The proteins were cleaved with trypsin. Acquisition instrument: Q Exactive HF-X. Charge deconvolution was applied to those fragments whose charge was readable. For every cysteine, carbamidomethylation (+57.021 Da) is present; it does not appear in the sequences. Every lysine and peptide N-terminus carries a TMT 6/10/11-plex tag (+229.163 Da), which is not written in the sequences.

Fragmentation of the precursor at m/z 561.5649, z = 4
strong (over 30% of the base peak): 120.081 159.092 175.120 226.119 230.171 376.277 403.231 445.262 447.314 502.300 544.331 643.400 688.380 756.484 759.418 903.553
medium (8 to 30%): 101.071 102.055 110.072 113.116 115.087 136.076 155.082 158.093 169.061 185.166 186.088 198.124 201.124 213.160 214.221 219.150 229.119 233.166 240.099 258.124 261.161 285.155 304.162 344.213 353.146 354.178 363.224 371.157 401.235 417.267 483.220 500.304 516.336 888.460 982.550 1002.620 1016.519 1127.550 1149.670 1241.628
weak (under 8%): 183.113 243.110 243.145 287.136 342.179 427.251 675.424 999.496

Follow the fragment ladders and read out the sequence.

The precursor at m/z 561.5649 with charge 4+ has a neutral mass of 2242.230 Da.

The y ladder begins at 19.018 (water plus a proton) and is read from the C-terminus:
y1 175.120: +156.102 = R
y2 304.162: +129.042 = E
y3 403.231: +99.069 = V
y4 502.300: +99.069 = V
y5 688.380: +186.080 = W
y6 759.418: +71.038 = A
y7 888.460: +129.042 = E
y8 1016.519: +128.059 = Q
y10 1241.628: +225.109 = possibly P + Q
Interval from the last y ion to the full peptide (MH+): 1001.61 = an unresolved gap

The b ions, taken from the N-terminus, build up from a proton (1.007):
b1 344.213: +343.206 = N with the terminal +229.16
b2 445.262: +101.049 = T
b3 544.331: +99.069 = V
b4 643.400: +99.069 = V
b5 756.484: +113.084 = L/I
b6 903.553: +147.069 = F
b7 1002.620: +99.067 = V

Sequence with mass gaps: NTVVLFV{225.109}QEAWVVER. I and L are not distinguished.

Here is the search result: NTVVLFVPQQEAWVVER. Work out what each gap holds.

PQ weighs 225.111, for the gap of 225.109.
Peptide mass: 2242.231 Da (calculated).

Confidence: confident
Peak annotations: 101.071: imm(Q), 102.055: imm(E), 120.081: imm(F), 158.093: y1-17, 159.092: imm(W), 175.120: y1, 183.113: internal-TV-18, 185.166: internal-VL-28, 198.124: internal-PQ-28, 201.124: internal-TV, 213.160: internal-VL, 226.119: internal-PQ, 229.119: internal-VE, 230.171: tag ion, 233.166: internal-LF-28, 258.124: internal-AW, 261.161: internal-LF, 287.136: y2-17, 304.162: y2, 344.213: b1, 354.178: internal-PQQ, 403.231: y3, 417.267: a2, 427.251: b2-18, 445.262: b2, 483.220: internal-PQQE, 502.300: y4, 516.336: a3, 544.331: b3, 643.400: b4, 688.380: y5, 756.484: b5, 759.418: y6, 888.460: y7, 903.553: b6, 999.496: y8-17, 1002.620: b7, 1016.519: y8, 1127.550: y9-17, 1241.628: y10